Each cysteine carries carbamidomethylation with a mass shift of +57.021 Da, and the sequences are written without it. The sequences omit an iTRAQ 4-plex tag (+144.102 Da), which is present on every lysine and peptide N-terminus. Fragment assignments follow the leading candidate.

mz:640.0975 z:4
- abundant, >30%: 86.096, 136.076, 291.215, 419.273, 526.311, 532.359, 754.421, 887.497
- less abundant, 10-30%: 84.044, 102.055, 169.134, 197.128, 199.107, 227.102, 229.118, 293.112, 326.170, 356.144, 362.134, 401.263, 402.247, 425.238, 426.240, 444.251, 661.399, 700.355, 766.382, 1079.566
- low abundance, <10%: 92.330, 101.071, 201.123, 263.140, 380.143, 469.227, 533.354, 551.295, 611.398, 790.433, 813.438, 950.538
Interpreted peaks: 291.22 is y1 | 419.27 is y2 | 532.36 is y3 | 661.40 is y4 | 790.43 is y5 | 887.50 is y6 | 444.25 is y6^2+ | 526.31 is b5 | 754.42 is b7 | 950.54 is b9 | 401.26 is y2-18 | 402.25 is y2-17 | 169.13 is PV-28 internal | 197.13 is PV internal | 199.11 is PE-28 internal | 201.12 is SL internal | 227.10 is PE internal | 229.12 is LD internal | 263.14 is VY internal | 293.11 is YE internal | 326.17 is LDP internal | 356.14 is PEE internal | 362.13 is YES-18 internal | 380.14 is YES internal | 425.24 is LDPV internal | 469.23 is LPEE internal | 84.04 is Imm-E-18 | 86.10 is Imm-L/I | 101.07 is Imm-Q | 102.06 is Imm-E | 136.08 is Imm-Y
ID: LGPGGLDPVEVYESLPEELQK (confident, 99%)
Modified residues: only the fixed ones
Calculated mass: 2556.3567 Da
Precursor mass error: +1.6 ppm
Intensity explained: 90%
Cleavages seen: 9 of 20
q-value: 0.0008
Measured neutral mass: 2556.361 Da
Order taken from the database: L1-G5, L6-D7, P8-V9, E10-L15

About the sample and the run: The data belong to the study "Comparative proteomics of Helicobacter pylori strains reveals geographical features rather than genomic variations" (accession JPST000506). Recorded for this sample: organism: Helicobacter pylori. Protein digestion was performed with trypsin.